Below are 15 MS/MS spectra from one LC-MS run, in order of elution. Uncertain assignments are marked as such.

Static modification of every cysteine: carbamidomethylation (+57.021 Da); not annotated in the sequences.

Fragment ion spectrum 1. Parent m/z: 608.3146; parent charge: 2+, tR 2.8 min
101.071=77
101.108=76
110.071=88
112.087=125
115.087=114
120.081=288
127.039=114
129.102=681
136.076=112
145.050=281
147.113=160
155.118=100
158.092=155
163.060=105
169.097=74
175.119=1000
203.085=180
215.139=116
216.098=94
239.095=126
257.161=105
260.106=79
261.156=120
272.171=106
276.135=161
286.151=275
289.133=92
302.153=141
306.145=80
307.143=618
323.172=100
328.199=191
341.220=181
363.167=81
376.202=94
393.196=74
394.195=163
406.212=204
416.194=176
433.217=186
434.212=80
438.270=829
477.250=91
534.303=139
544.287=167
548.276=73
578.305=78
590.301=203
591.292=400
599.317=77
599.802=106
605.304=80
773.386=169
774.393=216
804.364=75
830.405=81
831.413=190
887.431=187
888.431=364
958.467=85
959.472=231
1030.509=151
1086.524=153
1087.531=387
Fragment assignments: 101.108: a1, 112.087: imm R-NH3, 158.092: y1-NH3, 169.097: b2-NH3, 175.119: y1, 257.161: b3, 328.199: b4, 548.276: y5, 605.304: y6, 773.386: y8, 774.393: y8 M+1, 830.405: y9, 831.413: y9 M+1, 887.431: y10, 888.431: y10 M+1, 958.467: y11, 959.472: y11 M+1, 1086.524: y13, 1087.531: y13 M+1
Peptide candidates:
1. KGAAGGPAGANTSR via the M+1 peak (90%)
Modified residues: none
Share of listed intensity explained: 33%
Bond coverage: 8 of 13

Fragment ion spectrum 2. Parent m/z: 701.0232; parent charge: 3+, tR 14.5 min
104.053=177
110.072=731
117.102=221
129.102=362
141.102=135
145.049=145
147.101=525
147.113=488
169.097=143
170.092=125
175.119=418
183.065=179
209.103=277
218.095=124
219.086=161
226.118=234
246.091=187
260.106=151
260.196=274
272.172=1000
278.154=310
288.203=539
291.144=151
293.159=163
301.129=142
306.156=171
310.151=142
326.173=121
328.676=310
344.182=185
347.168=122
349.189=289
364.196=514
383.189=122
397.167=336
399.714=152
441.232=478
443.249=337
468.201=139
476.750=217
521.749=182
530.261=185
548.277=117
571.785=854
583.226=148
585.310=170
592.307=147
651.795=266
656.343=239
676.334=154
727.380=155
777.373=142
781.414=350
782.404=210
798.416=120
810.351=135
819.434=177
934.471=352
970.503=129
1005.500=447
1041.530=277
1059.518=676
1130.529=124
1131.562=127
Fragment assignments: 175.119: y1, 293.159: b7^2, 328.676: b8^2, 364.196: b9^2, 399.714: b10^2, 441.232: b11-H2O^2, 476.750: b12-H2O^2, 521.749: y11-NH3^2, 530.261: y11^2, 548.277: y5, 585.310: b7, 656.343: b8, 676.334: y7, 727.380: b9, 777.373: y8, 798.416: b10, 970.503: b12, 1041.530: b13, 1059.518: y11
Peptide candidates:
1. RGSAAAAAAATAAPANTGASASQR via the M+1 peak (90%)
Modified residues: none
Share of listed intensity explained: 28%
Bond coverage: 10 of 23

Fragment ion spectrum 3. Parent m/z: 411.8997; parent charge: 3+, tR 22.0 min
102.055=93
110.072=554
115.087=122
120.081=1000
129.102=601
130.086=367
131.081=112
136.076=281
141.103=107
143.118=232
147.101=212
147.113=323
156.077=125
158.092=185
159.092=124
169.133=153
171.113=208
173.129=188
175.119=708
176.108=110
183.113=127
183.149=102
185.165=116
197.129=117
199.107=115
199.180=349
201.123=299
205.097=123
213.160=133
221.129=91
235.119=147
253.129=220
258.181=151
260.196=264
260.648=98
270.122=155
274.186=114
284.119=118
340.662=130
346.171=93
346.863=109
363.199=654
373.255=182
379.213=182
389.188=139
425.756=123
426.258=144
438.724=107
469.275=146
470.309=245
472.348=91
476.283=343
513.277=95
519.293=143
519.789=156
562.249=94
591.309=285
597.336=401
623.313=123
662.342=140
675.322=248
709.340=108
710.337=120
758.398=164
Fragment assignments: 141.103: b3-H2O^2, 158.092: y1-NH3, 175.119: y1, 346.171: y3-NH3, 363.199: y3, 476.283: y4, 591.309: y5, 662.342: y6, 758.398: b8
Peptide candidates:
1. KLGSVSADISTR (90%)
Modified residues: none
Share of listed intensity explained: 20%
Bond coverage: 5 of 11

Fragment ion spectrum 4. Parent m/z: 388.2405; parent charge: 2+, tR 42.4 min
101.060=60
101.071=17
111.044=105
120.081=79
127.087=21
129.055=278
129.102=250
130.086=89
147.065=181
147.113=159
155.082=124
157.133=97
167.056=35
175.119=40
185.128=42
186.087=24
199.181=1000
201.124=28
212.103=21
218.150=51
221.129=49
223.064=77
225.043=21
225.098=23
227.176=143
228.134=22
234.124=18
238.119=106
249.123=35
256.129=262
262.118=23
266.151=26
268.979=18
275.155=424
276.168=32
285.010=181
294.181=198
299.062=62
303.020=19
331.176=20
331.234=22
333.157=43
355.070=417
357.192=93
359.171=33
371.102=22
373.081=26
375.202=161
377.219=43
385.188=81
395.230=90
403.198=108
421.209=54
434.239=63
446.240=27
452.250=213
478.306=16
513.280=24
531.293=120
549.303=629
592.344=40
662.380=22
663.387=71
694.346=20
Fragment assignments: 120.081: imm F, 127.087: int PG-CO, 129.102: y1-H2O, 130.086: y1-NH3, 147.113: y1, 155.082: int PG, 199.181: a2, 221.129: int TF-CO, 227.176: b2, 238.119: int PGT-H2O, 249.123: int TF, 256.129: int PGT, 266.151: y5-H2O^2, 275.155: y5^2, 294.181: y2, 377.219: y3-H2O, 395.230: y3, 403.198: int PGTF, 434.239: y4-H2O, 452.250: y4, 531.293: y5-H2O, 549.303: y5
Peptide candidates:
1. LLPGTFK (99%)
Modified residues: none
Share of listed intensity explained: 61%
Bond coverage: 5 of 6

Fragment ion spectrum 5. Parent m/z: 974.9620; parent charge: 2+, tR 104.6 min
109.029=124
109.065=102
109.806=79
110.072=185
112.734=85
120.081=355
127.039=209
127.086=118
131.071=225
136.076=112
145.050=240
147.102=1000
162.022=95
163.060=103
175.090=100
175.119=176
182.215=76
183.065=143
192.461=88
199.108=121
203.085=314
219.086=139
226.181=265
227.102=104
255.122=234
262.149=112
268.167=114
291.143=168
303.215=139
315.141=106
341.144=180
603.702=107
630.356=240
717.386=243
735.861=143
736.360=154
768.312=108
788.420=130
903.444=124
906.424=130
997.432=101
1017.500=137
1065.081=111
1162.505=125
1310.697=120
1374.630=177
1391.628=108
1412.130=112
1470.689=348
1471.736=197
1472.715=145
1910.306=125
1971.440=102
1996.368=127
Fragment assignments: 120.081: imm F, 175.090: a2, 175.119: y1, 203.085: b2, 262.149: y2, 341.144: int PEN, 630.356: y6, 717.386: y7, 735.861: y14^2, 736.360: y14^2 M+1, 788.420: y8, 903.444: y9, 1017.500: y10
Peptide candidates:
1. AMFEPENLNN[Deamidated]ASPATVSR (95%)
Modified residues: deamidation on N10
Share of listed intensity explained: 27%
Bond coverage: 9 of 17

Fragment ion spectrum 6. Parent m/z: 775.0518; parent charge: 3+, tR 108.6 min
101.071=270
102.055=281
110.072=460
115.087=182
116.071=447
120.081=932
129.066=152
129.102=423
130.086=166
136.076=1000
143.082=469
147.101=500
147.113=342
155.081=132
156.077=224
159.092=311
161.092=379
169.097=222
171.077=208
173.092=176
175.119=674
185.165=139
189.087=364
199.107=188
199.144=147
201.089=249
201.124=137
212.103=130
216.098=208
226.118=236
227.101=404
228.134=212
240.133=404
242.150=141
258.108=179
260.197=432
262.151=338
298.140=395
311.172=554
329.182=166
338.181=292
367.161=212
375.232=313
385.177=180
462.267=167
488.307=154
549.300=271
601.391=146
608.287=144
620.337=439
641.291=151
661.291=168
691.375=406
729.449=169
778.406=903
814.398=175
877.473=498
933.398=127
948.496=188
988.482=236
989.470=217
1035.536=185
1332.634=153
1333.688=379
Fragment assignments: 101.071: a2, 102.055: imm E, 120.081: imm F, 129.066: b2, 175.119: y1, 216.098: b3, 240.133: int AAP, 298.140: int APE, 311.172: int AAPA, 329.182: int ASAV, 375.232: y3, 462.267: y4, 549.300: y5, 620.337: y6, 661.291: b8-H2O, 691.375: y7, 778.406: y8, 877.473: y9, 989.470: b12, 1035.536: y11
Peptide candidates:
1. GASFSSAAPAAAPEASAVSAASSSLR via the M+2 peak (99%)
Modified residues: none
Share of listed intensity explained: 40%
Bond coverage: 12 of 25

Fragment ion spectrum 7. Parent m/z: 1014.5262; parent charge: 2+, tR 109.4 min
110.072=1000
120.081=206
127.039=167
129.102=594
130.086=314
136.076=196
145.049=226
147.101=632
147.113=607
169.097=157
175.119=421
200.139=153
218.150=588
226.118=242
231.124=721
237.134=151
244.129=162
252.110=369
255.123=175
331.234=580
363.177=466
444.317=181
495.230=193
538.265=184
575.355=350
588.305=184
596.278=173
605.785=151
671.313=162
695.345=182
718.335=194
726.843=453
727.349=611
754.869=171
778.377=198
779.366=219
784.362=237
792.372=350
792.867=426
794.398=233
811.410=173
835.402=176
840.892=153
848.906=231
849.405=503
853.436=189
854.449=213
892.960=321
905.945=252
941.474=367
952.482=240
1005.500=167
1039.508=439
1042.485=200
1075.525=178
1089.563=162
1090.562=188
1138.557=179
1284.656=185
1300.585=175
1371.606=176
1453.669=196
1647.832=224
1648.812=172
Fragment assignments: 110.072: imm H, 129.102: y1-H2O, 130.086: y1-NH3, 136.076: imm Y, 147.113: y1, 200.139: y2-H2O, 218.150: y2, 226.118: b2-H2O, 244.129: b2, 331.234: y3, 363.177: b3-H2O, 444.317: y4, 495.230: b4, 538.265: b9^2, 575.355: y5, 596.278: b5, 718.335: b12-NH3^2, 726.843: b12^2, 727.349: b12^2 M+1, 792.372: b13^2, 792.867: b13^2 M+1, 848.906: b14^2, 849.405: b14^2 M+1, 853.436: y7, 1005.500: precursor-NH3^2, 1075.525: b9, 1089.563: y9, 1090.562: y9 M+1
Peptide candidates:
1. DKHNTTLQHVYDMLLAK via the M+1 peak (98%)
Modified residues: none
Share of listed intensity explained: 52%
Bond coverage: 11 of 16

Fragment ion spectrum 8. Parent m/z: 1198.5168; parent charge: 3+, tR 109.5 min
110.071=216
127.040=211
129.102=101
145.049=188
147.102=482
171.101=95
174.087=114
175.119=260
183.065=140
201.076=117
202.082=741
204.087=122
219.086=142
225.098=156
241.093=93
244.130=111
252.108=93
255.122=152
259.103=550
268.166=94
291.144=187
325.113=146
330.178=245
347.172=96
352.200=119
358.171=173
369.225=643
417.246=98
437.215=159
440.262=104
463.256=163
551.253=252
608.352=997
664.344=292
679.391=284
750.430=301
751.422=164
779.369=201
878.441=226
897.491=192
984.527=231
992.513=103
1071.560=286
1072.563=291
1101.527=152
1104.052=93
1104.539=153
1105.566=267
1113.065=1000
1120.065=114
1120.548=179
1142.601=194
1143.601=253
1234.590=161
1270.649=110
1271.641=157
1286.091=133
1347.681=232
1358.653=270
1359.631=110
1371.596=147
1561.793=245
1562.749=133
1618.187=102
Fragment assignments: 110.071: imm H, 174.087: a2, 175.119: y1, 202.082: b2, 241.093: b3-H2O, 244.130: int SGV, 259.103: b3, 330.178: a4, 352.200: y3-NH3, 358.171: b4, 369.225: y3, 440.262: y4, 608.352: y6, 679.391: y7, 750.430: y8, 897.491: y9, 984.527: y10, 1071.560: y11, 1072.563: y11 M+1, 1142.601: y12, 1143.601: y12 M+1, 1270.649: y14
Peptide candidates:
1. NSGVSGSISGFTVDHDEGDDDDDGAASSFAAPAAPPR via the M+2 peak (90%)
Modified residues: none
Share of listed intensity explained: 45%
Bond coverage: 14 of 36

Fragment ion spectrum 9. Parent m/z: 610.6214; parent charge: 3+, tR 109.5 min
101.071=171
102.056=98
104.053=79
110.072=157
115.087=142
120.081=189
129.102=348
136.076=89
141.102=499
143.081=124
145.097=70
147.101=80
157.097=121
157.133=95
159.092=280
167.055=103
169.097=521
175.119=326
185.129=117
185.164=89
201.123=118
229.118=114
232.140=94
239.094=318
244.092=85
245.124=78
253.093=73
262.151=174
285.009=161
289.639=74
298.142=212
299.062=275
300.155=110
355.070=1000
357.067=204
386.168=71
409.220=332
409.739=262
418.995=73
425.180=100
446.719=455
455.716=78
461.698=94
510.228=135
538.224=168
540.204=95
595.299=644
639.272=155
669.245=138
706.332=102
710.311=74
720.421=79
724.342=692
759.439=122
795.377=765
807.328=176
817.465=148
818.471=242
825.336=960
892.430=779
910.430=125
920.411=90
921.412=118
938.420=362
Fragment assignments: 102.056: imm E, 110.072: imm H, 120.081: imm F, 129.102: a2, 141.102: int PA-CO, 157.097: b2, 159.092: imm W, 169.097: int PA, 175.119: y1, 201.123: int VE-CO, 229.118: int VE, 245.124: y2-NH3, 253.093: int DH, 262.151: y2, 289.639: y4-NH3^2, 298.142: int PAE, 300.155: int ADI, 409.220: y3, 425.180: int DHTA, 446.719: y7^2, 510.228: a5, 538.224: b5, 595.299: y4, 639.272: b6, 706.332: y5-H2O, 710.311: b7, 724.342: y5, 795.377: y6, 807.328: b8-H2O, 825.336: b8, 892.430: y7, 910.430: a9, 920.411: b9-H2O, 938.420: b9
Peptide candidates:
1. GVEDHTADIPAEWFSR (99%)
Modified residues: none
Share of listed intensity explained: 67%
Bond coverage: 12 of 15

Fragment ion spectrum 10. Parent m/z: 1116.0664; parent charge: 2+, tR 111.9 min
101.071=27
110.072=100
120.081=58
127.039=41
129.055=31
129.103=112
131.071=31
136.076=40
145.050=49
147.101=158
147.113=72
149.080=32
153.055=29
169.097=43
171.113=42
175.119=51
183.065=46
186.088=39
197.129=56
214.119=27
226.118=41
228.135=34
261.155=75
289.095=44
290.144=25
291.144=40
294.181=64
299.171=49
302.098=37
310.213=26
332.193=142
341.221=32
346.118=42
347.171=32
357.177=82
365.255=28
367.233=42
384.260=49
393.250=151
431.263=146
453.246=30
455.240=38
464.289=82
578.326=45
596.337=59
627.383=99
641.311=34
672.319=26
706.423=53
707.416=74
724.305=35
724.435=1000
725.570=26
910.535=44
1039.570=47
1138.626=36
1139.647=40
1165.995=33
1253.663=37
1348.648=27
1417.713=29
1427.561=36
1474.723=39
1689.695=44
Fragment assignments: 101.071: imm Q, 129.103: y1-H2O, 136.076: imm Y, 147.113: y1, 171.113: b2, 186.088: int QG, 197.129: int VP, 261.155: y2, 289.095: int CQ, 294.181: int VPP, 299.171: int LGAG, 332.193: y3, 341.221: b4, 346.118: int GCQ, 367.233: int PVVA, 393.250: int VPPV, 431.263: y4, 464.289: int PPVVA, 578.326: int PPVVAN, 627.383: y6, 707.416: y7-NH3, 724.435: y7, 910.535: y9, 1039.570: y10, 1253.663: y12
Peptide candidates:
1. GLLGAGCQGYDVESVPPVVANK via the M+1 peak (99%)
Modified residues: only the fixed ones
Share of listed intensity explained: 61%
Bond coverage: 11 of 21

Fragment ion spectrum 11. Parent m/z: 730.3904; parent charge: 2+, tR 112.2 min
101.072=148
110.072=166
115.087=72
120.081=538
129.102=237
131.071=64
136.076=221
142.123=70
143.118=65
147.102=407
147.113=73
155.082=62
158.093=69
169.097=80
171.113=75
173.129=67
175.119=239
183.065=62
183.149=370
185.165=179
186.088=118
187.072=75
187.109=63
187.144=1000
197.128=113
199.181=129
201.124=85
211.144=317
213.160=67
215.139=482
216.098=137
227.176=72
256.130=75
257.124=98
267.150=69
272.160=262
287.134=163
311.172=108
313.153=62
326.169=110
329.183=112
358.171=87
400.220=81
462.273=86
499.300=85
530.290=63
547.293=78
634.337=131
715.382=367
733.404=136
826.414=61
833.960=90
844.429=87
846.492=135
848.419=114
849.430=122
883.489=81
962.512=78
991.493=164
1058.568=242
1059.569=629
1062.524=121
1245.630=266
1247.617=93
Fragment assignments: 158.093: y1-NH3, 175.119: y1, 187.144: a2, 197.128: b2-H2O, 215.139: b2, 272.160: b3, 326.169: int PLD, 634.337: y6, 733.404: y7, 848.419: y8, 849.430: y8 M+1, 1058.568: y10, 1059.569: y10 M+1
Peptide candidates:
1. TLGEPLDVGMSLAR via the M+1 peak (99%)
Modified residues: none
Share of listed intensity explained: 35%
Bond coverage: 7 of 13

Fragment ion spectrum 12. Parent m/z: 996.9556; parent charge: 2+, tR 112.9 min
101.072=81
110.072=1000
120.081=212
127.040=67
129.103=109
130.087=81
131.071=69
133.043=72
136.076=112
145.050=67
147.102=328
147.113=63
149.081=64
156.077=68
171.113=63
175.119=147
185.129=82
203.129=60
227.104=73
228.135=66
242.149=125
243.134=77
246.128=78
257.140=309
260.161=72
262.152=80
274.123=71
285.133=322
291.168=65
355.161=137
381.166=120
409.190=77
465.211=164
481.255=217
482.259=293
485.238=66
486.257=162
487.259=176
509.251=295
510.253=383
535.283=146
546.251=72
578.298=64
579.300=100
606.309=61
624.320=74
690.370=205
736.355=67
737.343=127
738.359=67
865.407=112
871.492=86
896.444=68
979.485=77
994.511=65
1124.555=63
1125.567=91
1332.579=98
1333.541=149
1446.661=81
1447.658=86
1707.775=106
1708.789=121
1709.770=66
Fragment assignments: 110.072: imm H, 120.081: imm F, 175.119: y1, 257.140: a2, 262.152: y2, 285.133: b2, 381.166: b3-H2O, 409.190: int FNF, 535.283: y5, 546.251: b4, 737.343: y7, 1332.579: y12
Peptide candidates:
1. HFNFISFTEMSDSSVSR via the M+2 peak (90%)
Modified residues: none
Share of listed intensity explained: 32%
Bond coverage: 7 of 16

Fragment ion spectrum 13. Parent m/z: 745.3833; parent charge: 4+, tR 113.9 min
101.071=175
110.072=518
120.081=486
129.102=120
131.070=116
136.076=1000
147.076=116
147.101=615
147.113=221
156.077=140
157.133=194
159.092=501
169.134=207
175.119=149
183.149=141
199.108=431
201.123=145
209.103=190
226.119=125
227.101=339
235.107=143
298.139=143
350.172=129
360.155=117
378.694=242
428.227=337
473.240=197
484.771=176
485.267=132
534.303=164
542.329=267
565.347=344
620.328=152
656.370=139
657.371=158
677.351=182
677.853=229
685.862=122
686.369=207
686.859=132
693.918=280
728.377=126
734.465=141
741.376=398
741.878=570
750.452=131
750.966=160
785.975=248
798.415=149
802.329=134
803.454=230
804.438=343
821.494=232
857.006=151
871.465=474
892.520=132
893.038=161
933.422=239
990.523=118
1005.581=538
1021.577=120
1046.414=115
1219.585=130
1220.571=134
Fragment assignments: 101.071: imm Q, 110.072: imm H, 120.081: imm F, 129.102: y1-H2O, 136.076: imm Y, 147.113: y1, 209.103: b2, 298.139: int EAP, 378.694: b7^2, 428.227: b8^2, 484.771: b9^2, 534.303: b10^2, 542.329: y5, 677.351: b14^2, 677.853: b14^2 M+1, 741.376: b15^2, 741.878: b15^2 M+1, 990.523: y9, 1219.585: y11
Peptide candidates:
1. HAEAPLHVLVGGGDQLYNDSVFN[Deamidated]GPQLK via the M+2 peak (60%)
2. HAEAPLHVLVGGGDQLYN[Deamidated]DSVFNGPQLK via the M+2 peak (15%)
3. HAEAPLHVLVGGGDQLYNDSVFNGPQLK via the M+3 peak (15%)
The 1 Da shift has two readings: isotope or deamidation.

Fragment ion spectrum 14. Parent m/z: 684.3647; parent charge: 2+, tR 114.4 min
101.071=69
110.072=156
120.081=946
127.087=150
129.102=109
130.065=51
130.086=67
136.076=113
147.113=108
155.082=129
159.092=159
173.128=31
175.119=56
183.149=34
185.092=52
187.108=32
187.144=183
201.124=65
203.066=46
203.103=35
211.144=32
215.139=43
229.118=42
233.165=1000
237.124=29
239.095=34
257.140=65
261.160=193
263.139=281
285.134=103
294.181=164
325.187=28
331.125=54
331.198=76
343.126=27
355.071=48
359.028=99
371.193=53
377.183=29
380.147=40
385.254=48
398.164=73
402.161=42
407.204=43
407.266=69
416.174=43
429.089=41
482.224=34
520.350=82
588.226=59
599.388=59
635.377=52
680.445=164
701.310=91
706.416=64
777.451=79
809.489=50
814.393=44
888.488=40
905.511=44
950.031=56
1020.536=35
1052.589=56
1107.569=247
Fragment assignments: 101.071: imm Q, 120.081: imm F, 129.102: y1-H2O, 130.086: y1-NH3, 147.113: y1, 173.128: int IS-CO, 201.124: int IS, 203.066: int SD, 229.118: int DL, 233.165: a2, 261.160: b2, 294.181: y2, 331.125: int SDQ, 371.193: int AADL, 402.161: int SDQA, 407.266: y3, 520.350: y4, 635.377: y5, 706.416: y6, 777.451: y7, 888.488: y8-NH3, 905.511: y8, 1020.536: y9, 1107.569: y10
Peptide candidates:
1. FISDQAADLIFK (99%)
Modified residues: none
Share of listed intensity explained: 56%
Bond coverage: 10 of 11

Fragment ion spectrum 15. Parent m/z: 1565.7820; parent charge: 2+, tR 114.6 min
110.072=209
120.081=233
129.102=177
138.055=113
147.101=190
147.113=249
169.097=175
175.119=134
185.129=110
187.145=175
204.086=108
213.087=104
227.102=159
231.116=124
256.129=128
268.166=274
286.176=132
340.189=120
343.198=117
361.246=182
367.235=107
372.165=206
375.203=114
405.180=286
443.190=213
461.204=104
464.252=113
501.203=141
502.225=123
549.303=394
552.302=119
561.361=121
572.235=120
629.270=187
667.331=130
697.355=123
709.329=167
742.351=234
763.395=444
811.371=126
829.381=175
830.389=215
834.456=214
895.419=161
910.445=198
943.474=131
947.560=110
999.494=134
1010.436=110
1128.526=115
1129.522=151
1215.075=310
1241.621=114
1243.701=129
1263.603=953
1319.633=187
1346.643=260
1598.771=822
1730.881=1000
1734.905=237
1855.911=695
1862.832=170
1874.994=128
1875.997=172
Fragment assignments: 120.081: imm F, 129.102: y1-H2O, 147.113: y1, 231.116: b2-H2O, 361.246: y3, 502.225: b5-H2O, 561.361: y5, 834.456: y8, 1734.905: y17
Peptide candidates:
1. TFN[Deamidated]GVCSVASATTVTGTTNEALLASDTVTLK (55%)

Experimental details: The sample comes from Chlamydomonas reinhardtii. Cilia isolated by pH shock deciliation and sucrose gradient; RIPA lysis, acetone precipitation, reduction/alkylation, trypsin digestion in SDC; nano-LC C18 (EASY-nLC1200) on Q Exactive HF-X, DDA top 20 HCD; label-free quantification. Experimental condition: strain: 21gr (CC-1690, mt+); genotype: wild type; material: cilia. Cleavage enzyme: trypsin. Tandem mass spectra were obtained by HCD.